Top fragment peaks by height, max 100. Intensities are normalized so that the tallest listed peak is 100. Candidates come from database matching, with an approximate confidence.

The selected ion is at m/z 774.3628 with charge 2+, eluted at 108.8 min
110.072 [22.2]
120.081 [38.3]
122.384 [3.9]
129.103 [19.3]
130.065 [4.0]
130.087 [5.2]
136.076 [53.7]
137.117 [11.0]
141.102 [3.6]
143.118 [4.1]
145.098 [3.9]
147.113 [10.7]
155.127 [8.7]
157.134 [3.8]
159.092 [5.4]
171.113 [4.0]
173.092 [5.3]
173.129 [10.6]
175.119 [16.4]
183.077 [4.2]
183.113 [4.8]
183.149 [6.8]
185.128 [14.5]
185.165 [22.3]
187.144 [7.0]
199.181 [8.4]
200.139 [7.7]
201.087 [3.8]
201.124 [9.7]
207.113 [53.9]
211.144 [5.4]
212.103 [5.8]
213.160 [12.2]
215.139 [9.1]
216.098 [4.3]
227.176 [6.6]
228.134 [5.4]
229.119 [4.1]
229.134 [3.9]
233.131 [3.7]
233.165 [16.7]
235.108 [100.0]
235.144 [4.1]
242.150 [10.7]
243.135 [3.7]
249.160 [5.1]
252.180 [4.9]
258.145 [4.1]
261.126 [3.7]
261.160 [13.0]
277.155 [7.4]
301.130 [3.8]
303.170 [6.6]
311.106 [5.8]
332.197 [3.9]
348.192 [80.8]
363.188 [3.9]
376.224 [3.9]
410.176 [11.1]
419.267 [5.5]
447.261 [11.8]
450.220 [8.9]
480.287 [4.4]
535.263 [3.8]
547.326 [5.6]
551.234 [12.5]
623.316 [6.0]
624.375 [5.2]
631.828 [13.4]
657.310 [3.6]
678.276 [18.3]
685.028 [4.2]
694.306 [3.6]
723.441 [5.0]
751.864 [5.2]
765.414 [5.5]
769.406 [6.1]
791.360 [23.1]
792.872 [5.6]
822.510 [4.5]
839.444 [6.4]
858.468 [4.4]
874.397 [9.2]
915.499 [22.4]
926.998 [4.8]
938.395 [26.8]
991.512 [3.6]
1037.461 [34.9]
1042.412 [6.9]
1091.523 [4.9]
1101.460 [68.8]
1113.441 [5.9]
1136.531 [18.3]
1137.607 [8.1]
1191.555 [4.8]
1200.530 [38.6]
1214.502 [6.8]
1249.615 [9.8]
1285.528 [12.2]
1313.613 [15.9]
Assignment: AYLVYM[+15.9949]IC[+125.0477]SSEK (prob. 99%)
Modified residues: oxidation on M6 and N-ethylmaleimide on C8 | Molecular formula: C69H106N14O22S2 | Theoretical neutral mass: 1546.7048 Da | Precursor error: +4.1 ppm | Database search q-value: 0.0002 | From protein: Proline dehydrogenase 1, mitochondrial (slgA, Q04499) | Residues: 136-147 | Measured neutral mass: 1546.711 Da | Residues the ladder does not order: A1-Y2, S10-E11
Peaks accounted for: 147.113 is y1, 363.188 is y3, 450.220 is y4, 678.276 is y5, 791.360 is y6, 938.395 is y7, 1101.460 is y8, 551.234 is y8++, 1200.530 is y9, 1313.613 is y10, 657.310 is y10++, 235.108 is b2, 348.192 is b3, 447.261 is b4, 129.103 is y1-H2O, 130.087 is y1-NH3, 258.145 is y2-H2O, 874.397 is y7-CH4SO, 1037.461 is y8-CH4SO, 1136.531 is y9-CH4SO, 1249.615 is y10-CH4SO, 207.113 is a2, 419.267 is a4, 185.165 is internal LV-CO, 213.160 is internal LV, 233.131 is internal M[+15.9949]I-CO, 249.160 is internal YL-CO, 261.126 is internal M[+15.9949]I, 277.155 is internal YL, 311.106 is internal YM[+15.9949], 376.224 is internal YLV, 410.176 is internal VYM[+15.9949], 136.076 is imm. Y

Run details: Taxon: Drosophila melanogaster. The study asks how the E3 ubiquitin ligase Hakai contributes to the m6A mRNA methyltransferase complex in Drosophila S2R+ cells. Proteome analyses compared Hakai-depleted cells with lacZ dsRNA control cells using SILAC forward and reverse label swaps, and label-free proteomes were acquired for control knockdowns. Recorded for this sample: strain: S2R+; material: cells; silac mix: Hakai knockdown (heavy) vs lacZ control knockdown (light), forward. Enzyme used for proteolysis: trypsin. Acquired on Q Exactive Plus with HCD.